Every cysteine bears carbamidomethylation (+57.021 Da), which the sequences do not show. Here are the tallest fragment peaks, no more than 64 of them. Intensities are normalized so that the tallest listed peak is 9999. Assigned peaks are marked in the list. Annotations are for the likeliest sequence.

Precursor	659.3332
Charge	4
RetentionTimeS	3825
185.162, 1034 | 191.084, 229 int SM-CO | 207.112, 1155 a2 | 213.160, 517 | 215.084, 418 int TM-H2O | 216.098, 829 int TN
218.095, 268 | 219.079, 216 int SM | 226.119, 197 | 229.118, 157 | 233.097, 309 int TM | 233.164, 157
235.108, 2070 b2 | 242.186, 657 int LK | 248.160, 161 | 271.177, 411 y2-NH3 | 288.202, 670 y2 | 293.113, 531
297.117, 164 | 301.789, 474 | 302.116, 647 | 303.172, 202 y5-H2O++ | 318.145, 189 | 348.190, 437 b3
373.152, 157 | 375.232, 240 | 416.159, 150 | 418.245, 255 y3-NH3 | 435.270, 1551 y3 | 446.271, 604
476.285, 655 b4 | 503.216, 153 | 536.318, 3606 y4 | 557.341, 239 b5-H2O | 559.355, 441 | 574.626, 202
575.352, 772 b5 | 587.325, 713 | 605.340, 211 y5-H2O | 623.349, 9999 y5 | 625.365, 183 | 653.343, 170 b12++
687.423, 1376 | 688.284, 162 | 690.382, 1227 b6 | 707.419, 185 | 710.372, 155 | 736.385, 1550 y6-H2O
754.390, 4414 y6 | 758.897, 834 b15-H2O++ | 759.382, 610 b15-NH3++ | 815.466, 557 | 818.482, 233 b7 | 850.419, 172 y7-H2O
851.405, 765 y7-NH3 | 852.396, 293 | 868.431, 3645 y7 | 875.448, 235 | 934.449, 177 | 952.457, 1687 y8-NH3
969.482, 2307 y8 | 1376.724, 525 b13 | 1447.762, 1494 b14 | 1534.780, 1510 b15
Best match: YALKVDKPASTMAASMTNMSTFLR [confident, 99%]
Mods: none | Chemical formula: C114H188N30O35S3 | Error: +0.8 ppm | Cleavages seen: 17 of 23 | Protein match: Phosphoketolase (SMACR_06396, A0A8S8ZI62) | Position in protein: 400-423 | Protein's organism: Sordaria macrospora | Measured neutral mass: 2633.304 Da

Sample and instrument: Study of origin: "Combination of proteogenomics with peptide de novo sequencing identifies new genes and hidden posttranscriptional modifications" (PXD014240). The sample analysed here came from Sordaria macrospora. The sample: strain: R19027 (wild type); genotype: wild type; genome: PRJNA391581; material: mycelium; time: 7 days; medium: BMM liquid medium; method: trypsin digestion, pH 8. The peptides come from proteins digested with trypsin.